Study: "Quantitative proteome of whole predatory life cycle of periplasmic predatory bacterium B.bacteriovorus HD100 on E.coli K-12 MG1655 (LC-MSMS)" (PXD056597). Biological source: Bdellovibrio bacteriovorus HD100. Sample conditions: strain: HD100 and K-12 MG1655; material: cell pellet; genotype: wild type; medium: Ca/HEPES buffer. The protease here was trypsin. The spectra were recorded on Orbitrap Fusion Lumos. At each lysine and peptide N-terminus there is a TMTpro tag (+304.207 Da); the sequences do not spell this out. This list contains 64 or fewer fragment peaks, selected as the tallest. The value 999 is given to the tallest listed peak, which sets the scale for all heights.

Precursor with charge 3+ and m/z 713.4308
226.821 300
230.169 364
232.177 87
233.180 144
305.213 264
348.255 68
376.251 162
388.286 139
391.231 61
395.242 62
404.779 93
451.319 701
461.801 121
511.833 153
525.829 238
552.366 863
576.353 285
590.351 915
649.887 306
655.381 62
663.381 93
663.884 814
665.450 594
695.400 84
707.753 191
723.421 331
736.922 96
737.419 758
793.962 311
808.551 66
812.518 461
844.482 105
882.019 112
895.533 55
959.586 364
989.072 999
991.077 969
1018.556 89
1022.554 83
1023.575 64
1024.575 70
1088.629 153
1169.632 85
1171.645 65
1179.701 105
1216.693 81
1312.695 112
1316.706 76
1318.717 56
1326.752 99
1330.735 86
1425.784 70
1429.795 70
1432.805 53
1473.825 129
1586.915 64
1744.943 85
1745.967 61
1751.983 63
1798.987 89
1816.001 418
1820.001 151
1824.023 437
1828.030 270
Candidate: AKNQEFFLTK
ID confidence: 0.99
Elemental formula: C81[13C]21H163N17[15N]6O25 | Error: -0.5 ppm | Share of listed intensity explained: 53% | Cleavages seen: 9 of 9 | From protein: Pyruvate dehydrogenase E1 component (ace, Q6MQR6) | Neutral mass: 2137.271 Da
Annotated peaks: 590.351 [b5²⁺]; 552.366 [y2]; 663.884 [b6²⁺]; 737.419 [b7²⁺]; 451.319 [y1]; 665.450 [y3]; 812.518 [y4]; 959.586 [y5]; 793.962 [b8²⁺]; 305.213 [whole tag]; 525.829 [b4²⁺]; 707.753 [prec-NH3³⁺]; 376.251 [b1]; 1088.629 [y6]; 1473.825 [b7]; 461.801 [b3²⁺]; 882.019 [y9²⁺]; 1179.701 [b5]; 844.482 [b9²⁺]; 1326.752 [b6]; 404.779 [b2²⁺]; 1330.735 [y8]; 1216.693 [y7]; 348.255 [a1]; 808.551 [b2]; 1586.915 [b8]